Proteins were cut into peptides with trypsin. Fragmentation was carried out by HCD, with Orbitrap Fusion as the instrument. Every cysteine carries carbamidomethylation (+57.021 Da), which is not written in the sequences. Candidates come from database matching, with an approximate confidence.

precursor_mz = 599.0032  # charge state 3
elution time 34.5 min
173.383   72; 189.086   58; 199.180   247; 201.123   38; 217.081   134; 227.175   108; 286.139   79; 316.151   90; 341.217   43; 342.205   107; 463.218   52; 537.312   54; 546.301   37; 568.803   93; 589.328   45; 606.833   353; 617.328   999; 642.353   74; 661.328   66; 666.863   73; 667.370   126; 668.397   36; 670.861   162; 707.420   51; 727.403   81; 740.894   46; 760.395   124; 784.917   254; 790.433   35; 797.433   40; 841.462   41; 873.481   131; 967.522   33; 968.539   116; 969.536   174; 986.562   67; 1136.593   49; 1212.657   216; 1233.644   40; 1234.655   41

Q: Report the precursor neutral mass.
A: With 1.00728 as the proton mass, (m/z − 1.00728) × 3 = 1793.988 Da.

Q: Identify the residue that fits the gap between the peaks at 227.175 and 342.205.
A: The separation is 115.030, consistent with aspartate (D) at residue mass 115.027.

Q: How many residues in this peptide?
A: The peptide has 16 residues.

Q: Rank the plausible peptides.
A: LLDLGAPEIIVN[Deamidated]NEKR (0.90); alternatively LLDLGAPEIIVNN[Deamidated]EKR (0.05)

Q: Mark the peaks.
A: 199.180 = a2; 227.175 = b2; 286.139 = DLG internal; 342.205 = b3; 546.301 = y4; 606.833 = y10++; 642.353 = y11++; 661.328 = y5; 667.370 = PEIIVN[Deamidated] internal; 670.861 = y12++; 727.403 = y13++; 760.395 = y6; 784.917 = y14++; 841.462 = y15++; 873.481 = y7; 969.536 = y8-NH3; 986.562 = y8; 1212.657 = y10

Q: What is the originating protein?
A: DNA-directed RNA polymerase subunit beta' (rpoC, A0A0D8FX28), residues 376 to 391.

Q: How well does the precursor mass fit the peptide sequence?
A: Referenced to the computed m/z of 599.0035, the error is -0.5 ppm.